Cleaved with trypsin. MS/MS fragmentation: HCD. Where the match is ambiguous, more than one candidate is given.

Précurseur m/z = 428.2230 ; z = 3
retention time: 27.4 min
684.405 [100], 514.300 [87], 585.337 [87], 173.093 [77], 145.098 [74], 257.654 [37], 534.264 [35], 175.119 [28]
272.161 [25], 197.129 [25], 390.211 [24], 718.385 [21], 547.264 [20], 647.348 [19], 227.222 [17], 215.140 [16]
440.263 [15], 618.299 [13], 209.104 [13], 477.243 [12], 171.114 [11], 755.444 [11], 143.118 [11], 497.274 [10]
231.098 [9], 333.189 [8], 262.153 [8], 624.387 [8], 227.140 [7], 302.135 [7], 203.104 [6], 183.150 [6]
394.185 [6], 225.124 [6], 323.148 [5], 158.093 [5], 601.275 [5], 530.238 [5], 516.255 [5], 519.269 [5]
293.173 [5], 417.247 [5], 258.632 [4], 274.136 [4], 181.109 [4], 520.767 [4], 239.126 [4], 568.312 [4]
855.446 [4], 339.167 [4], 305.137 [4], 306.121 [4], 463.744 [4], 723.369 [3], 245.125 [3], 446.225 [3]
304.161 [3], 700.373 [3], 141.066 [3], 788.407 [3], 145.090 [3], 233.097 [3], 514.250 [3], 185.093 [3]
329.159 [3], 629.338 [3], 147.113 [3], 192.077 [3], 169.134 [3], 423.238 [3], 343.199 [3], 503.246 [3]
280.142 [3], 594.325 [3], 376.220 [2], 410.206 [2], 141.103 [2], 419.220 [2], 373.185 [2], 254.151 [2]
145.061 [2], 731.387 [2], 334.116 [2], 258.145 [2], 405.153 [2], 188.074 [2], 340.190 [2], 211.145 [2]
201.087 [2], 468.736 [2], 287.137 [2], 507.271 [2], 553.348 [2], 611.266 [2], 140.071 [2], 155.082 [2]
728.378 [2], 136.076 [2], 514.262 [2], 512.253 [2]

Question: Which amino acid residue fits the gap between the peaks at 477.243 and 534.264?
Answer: Observed difference: 57.021. Matching residue: glycine (G). Residue mass: 57.021.

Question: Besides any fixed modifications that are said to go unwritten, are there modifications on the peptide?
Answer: None.

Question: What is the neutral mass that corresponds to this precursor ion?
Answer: Result 1281.647 Da; calc: (m/z − 1.00728) × 3.

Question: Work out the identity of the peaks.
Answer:
158.093 → y(1)-NH3+
175.119 → y(1)+
215.140 → a(2)+
225.124 → b(2)-H2O+
239.126 → y(5)++
245.125 → y(2)-NH3+
258.145 → int. LGS
258.632 → y(6)-H2O++
262.153 → y(2)+
274.136 → b(5)-H2O++
280.142 → int. AHA
323.148 → int. NAH
333.189 → y(3)+
339.167 → b(3)-H2O+
373.185 → y(4)-NH3+
390.211 → y(4)+
394.185 → int. NAHA
410.206 → b(4)-H2O+
419.220 → y(9)-H2O++
463.744 → y(10)++
477.243 → y(5)+
512.253 → y(11)-NH3++
516.255 → y(6)-H2O+
520.767 → y(11)++
534.264 → y(6)+
547.264 → b(5)-H2O+
618.299 → b(6)-H2O+
629.338 → y(7)-H2O+
647.348 → y(7)+
700.373 → y(8)-H2O+
718.385 → y(8)+
731.387 → b(7)-H2O+
788.407 → b(8)-H2O+
855.446 → y(9)+

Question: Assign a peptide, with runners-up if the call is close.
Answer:
#1 ELNAHALGSGASR, 99%
Looks chimeric with: TAVAPIER/2 at m/z 428.75, with b(2)+ 173.093, b(3)+ 272.161, y(2)+ 304.161, b(4)+ 343.199, y(3)+ 417.247, y(4)+ 514.300, y(5)+ 585.337, y(6)+ 684.405, y(7)+ 755.444